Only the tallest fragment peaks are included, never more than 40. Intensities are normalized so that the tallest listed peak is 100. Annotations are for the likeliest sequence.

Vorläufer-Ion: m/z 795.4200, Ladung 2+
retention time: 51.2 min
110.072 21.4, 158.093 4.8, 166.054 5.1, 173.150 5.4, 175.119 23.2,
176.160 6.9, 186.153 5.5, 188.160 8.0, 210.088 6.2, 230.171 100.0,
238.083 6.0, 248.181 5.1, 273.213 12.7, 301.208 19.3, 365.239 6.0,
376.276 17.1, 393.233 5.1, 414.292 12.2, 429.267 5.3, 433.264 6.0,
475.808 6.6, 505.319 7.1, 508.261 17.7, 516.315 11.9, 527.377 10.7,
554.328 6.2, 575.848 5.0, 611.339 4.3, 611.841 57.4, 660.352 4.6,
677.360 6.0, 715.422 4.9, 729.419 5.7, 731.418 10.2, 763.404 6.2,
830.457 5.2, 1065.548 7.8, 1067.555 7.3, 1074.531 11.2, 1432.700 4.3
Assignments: 230.171 = tag ion | 175.119 = y1 | 301.208 = b1 | 273.213 = a1 | 516.315 = y4 | 1074.531 = b9 | 429.267 = b2 | 830.457 = b7 | 158.093 = y1-NH3 | 660.352 = b5
Peptide call: (+229.16)-AQSSGAVEDILDR (99%)
PTMs: a TMT 6/10/11-plex tag on the N-terminus
Calculated mass: 1588.8260 Da
Precursor mass error: -0.3 ppm
Explained intensity: 41%
Bond coverage: 6 of 12
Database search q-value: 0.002
Measured neutral mass: 1588.825 Da
Order not shown by the fragments: S3-G5, A6-V7, E8-D9, I10-D12

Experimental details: Sample source (organism): Mus musculus. Recorded for this sample: material: skeletal muscle. Digested with trypsin. Analysis was carried out on Q Exactive HF.